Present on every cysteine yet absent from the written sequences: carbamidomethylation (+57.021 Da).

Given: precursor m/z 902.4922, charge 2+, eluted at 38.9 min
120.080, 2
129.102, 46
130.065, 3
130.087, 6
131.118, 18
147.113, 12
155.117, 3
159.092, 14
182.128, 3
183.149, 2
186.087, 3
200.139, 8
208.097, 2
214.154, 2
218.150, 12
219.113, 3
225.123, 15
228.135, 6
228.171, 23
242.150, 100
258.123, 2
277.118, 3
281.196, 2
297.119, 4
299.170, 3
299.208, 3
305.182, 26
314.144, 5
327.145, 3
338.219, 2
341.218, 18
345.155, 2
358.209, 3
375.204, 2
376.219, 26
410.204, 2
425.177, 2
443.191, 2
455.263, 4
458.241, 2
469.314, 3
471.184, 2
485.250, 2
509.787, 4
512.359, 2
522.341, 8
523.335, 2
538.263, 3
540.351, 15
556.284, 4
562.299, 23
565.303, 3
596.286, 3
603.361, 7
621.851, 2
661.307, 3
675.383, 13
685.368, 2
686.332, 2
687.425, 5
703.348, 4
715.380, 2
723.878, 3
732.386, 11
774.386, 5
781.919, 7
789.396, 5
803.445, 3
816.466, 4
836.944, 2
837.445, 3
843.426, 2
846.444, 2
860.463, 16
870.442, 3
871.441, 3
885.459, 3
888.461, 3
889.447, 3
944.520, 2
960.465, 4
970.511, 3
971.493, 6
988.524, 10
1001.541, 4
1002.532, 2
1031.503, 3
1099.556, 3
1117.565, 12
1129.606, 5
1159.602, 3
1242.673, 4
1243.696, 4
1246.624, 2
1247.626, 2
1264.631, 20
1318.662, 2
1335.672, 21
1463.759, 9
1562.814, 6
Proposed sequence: LQVKAFEQGQLWASAK
How sure: confident, 99%
Lower-ranked matches: none
Mods: none | Calculated mass: 1802.9679 Da | Precursor error: +1.1 ppm | Explained intensity: 80% | Bond coverage: 14 of 15
Assigned peaks: 120.080 = imm. F, 129.102 = y1-H2O, 130.087 = y1-NH3, 147.113 = y1, 159.092 = imm. W, 186.087 = internal QG, 200.139 = y2-H2O, 214.154 = a2, 218.150 = y2, 219.113 = internal AF, 225.123 = b2-NH3, 228.135 = internal QV, 228.171 = internal VK, 242.150 = b2, 258.123 = internal WA, 277.118 = internal FE, 299.170 = internal GQL, 299.208 = internal VKA, 305.182 = y3, 314.144 = internal QGQ, 327.145 = internal WAS-H2O, 341.218 = b3, 345.155 = internal WAS, 358.209 = y4-H2O, 376.219 = y4, 443.191 = internal EQGQ, 458.241 = internal LWAS, 469.314 = b4, 485.250 = internal GQLW, 512.359 = a5, 522.341 = b5-H2O, 540.351 = b5, 562.299 = y5, 565.303 = b10++, 621.851 = b11++, 675.383 = y6, 687.425 = b6, 723.878 = y13-NH3++, 732.386 = y13++, 781.919 = y14++, 803.445 = y7, 816.466 = b7, 836.944 = y15-H2O++, 837.445 = y15-H2O++ isotope, 860.463 = y8, 944.520 = b8, 970.511 = y9-H2O, 971.493 = y9-NH3, 988.524 = y9, 1001.541 = b9, 1099.556 = y10-H2O, 1117.565 = y10, 1129.606 = b10, 1246.624 = y11-H2O, 1247.626 = y11-H2O isotope, 1264.631 = y11, 1335.672 = y12, 1463.759 = y13

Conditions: Recorded for this sample: run type: standard. The peptide ions were fragmented by HCD. Origin: chemical peptide synthesis.